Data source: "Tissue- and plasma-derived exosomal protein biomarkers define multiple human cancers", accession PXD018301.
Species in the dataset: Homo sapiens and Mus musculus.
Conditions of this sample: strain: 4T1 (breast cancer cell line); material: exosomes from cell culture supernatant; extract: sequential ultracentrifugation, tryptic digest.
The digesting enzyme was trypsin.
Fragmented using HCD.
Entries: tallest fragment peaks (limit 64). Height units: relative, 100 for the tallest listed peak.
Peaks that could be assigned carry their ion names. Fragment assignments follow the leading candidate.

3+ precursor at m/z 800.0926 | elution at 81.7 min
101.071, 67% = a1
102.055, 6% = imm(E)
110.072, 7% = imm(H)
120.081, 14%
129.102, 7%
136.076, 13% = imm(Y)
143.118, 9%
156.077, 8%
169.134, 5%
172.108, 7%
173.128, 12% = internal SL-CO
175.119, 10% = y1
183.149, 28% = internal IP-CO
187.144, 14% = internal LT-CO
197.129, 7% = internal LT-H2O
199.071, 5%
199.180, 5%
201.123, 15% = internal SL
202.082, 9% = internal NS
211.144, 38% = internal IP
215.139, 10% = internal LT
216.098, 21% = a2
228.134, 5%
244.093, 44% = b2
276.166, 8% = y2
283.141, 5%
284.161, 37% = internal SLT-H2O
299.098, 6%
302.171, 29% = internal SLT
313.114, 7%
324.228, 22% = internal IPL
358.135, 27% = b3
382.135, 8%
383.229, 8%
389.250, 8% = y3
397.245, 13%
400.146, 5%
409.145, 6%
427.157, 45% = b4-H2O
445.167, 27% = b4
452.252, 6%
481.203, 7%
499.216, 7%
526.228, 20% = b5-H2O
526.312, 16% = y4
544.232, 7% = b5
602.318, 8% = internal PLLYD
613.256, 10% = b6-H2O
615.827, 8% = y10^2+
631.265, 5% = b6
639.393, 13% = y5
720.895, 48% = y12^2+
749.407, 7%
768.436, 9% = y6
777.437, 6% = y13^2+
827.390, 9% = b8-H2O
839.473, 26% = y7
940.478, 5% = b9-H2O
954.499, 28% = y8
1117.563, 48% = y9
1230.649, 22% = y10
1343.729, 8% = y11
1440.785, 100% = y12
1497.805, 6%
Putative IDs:
* (+57.02)-ADNSVSLTIPLLYDAELHLTR, probability 70%
Observed mass: 2397.256 Da